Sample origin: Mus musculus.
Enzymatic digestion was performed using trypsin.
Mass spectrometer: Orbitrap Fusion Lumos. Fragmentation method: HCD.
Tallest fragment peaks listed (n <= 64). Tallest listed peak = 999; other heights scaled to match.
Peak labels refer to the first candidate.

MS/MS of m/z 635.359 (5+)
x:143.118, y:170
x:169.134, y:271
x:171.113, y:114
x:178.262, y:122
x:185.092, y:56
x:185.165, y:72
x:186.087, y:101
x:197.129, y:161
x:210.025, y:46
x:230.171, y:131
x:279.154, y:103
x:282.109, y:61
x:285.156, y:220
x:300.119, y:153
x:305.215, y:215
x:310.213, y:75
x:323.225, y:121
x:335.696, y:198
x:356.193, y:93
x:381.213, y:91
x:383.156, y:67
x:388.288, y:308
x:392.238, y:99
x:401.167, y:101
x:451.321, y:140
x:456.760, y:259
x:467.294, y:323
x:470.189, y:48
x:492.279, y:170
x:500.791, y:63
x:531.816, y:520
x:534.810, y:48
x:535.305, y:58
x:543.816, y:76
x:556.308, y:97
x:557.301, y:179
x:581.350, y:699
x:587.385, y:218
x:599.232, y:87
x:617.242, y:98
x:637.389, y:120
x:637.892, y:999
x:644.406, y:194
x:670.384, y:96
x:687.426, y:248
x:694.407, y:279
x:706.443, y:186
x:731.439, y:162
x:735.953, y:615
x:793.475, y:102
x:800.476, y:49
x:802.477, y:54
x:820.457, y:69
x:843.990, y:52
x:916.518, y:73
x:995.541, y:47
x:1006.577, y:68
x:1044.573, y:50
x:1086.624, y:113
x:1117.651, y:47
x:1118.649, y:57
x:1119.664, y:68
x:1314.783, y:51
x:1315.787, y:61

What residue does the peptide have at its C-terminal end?
Lysine (K).

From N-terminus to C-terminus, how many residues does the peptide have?
Residue count: 26.

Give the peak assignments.
451.32 = y1 +K[+304.2071]; 706.44 = y4 +PGT; 467.29 = y6++ +AR; 531.82 = y7++ +E; 581.35 = y8++ +V; 637.89 = y9++ +L; 687.43 = y10++ +V; 735.95 = y11++ +P; 800.48 = y12++ +E; 843.99 = y13++ +S; 995.54 = y16++ +SDT; 171.11 = b2 +AV; 285.16 = b3 +N; 356.19 = b4 +A; 1086.62 = b9; 543.82 = b9++; 534.81 = b9-H2O++; 535.31 = b9-NH3++; 143.12 = a2; 169.13 = int PV-CO; 185.09 = int PS; 186.09 = int NA; 197.13 = int PV; 282.11 = int PSD-H2O; 300.12 = int PSD; 310.21 = int PVL; 401.17 = int PSDT; 587.39 = int PGK[+304.2071]; 617.24 = int PSDTSE; 644.41 = int GPGK[+304.2071]; 305.22 = tag ion

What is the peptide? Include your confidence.
AVNASGPGK[+304.2071]PSDTSEPVLVEARPGTK[+304.2071] (secure, 99%)

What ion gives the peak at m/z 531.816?
The m/z 531.816 peak is y7++, meaning the last 7 residues (EARPGTK), charge 2+.

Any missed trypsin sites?
No missed sites.